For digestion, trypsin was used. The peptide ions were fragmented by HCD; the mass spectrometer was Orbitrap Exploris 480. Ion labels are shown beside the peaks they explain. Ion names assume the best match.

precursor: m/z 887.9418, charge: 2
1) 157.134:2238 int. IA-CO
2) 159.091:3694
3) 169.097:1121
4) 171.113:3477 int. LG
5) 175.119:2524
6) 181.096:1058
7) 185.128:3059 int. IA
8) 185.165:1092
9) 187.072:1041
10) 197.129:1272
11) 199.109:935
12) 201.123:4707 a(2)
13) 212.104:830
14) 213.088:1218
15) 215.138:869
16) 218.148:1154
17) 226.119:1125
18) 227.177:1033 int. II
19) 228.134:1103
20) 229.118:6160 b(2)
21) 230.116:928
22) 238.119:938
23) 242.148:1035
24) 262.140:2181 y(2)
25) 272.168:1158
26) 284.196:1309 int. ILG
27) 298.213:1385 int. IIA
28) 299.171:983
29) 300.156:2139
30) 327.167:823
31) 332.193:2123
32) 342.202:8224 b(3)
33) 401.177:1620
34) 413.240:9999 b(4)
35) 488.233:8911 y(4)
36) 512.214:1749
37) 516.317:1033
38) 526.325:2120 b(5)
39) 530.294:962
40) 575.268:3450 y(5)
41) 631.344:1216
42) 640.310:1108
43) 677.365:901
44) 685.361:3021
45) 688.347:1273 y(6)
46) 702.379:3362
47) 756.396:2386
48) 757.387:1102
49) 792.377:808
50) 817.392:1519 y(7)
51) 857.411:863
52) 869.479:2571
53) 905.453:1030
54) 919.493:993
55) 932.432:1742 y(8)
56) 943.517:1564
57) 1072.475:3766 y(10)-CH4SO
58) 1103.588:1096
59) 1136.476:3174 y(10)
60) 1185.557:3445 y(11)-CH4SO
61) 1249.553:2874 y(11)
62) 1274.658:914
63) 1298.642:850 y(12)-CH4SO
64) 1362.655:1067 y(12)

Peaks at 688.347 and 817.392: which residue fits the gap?
Gap: 129.045 | Match: glutamate (E) | Residue mass: 129.043

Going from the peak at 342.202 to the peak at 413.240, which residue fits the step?
That is a gap of 71.038, so it matches alanine (A) (residue mass 71.037).

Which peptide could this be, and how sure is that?
#1 DIIAILGM(+15.99)DELSPEDK: 0.99

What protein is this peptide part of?
ATP synthase subunit beta (atpD, Q1LHL0), residues 379 to 394.